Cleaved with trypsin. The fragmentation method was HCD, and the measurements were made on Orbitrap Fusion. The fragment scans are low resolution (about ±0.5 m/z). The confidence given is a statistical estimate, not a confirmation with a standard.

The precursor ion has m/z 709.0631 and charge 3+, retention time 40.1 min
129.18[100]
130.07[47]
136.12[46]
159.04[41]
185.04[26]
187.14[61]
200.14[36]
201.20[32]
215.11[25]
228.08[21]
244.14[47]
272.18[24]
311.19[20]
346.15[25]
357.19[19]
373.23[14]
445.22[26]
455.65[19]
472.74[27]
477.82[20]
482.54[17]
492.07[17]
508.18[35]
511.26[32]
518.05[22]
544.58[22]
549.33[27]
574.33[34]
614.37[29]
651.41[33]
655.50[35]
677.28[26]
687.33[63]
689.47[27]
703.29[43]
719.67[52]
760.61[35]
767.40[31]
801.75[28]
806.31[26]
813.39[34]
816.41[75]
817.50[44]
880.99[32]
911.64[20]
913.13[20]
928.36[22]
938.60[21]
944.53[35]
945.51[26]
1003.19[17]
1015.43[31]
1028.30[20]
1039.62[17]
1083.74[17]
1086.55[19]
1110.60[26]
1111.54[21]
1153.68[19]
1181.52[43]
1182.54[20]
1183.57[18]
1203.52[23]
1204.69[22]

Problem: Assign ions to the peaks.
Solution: 200.14 b2 | 215.11 y2-17 | 272.18 y3-17 | 346.15 y4 | 445.22 y5 | 508.18 y10^2 | 518.05 b14^3 | 574.33 y6 | 655.50 b12^2 | 687.33 y7 | 703.29 prec-18^3 | 719.67 b13^2 | 767.40 b14-18^2 | 816.41 y8 | 817.50 y8 M+1 | 938.60 b8 or b18-18^2 | 944.53 y9 | 945.51 y9 M+1 | 1015.43 y10 | 1039.62 b9 | 1086.55 y11 | 1110.60 b10 | 1111.54 b10 M+1 | 1181.52 b11 | 1182.54 b11 M+1

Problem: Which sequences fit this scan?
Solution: AQLRELNITAAKEIEVGGGR
Assignment confidence: very high
Competing matches: none found

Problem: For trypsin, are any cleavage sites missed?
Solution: The sequence shows 2: after R4 and K12.

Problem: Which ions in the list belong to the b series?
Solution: b2, b9, b10, b11, b12, b13 and b14.